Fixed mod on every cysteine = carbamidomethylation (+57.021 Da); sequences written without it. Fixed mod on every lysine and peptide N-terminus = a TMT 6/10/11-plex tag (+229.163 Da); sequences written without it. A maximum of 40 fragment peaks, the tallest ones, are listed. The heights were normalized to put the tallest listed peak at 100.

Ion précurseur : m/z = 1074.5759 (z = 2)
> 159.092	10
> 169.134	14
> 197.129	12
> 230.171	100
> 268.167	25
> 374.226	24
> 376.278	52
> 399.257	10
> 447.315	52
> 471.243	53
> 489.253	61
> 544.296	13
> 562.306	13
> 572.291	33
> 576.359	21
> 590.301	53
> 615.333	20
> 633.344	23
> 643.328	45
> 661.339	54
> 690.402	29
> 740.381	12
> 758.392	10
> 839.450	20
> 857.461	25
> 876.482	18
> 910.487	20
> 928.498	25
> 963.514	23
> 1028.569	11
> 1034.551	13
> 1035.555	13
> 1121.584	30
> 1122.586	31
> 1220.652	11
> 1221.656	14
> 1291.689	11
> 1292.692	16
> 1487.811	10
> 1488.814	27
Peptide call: none found
Precursor neutral mass: 2147.137 Da

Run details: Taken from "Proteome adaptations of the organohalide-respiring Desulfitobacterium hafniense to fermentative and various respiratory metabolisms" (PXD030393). The biological source of the sample is Desulfitobacterium hafniense DCB-2. The sample: strain: DCB-2; material: cells; extract: OFF-Gel peptide fraction; fraction: 02. The digest was prepared with trypsin. Which instrument and fragmentation? Orbitrap Fusion Lumos and HCD.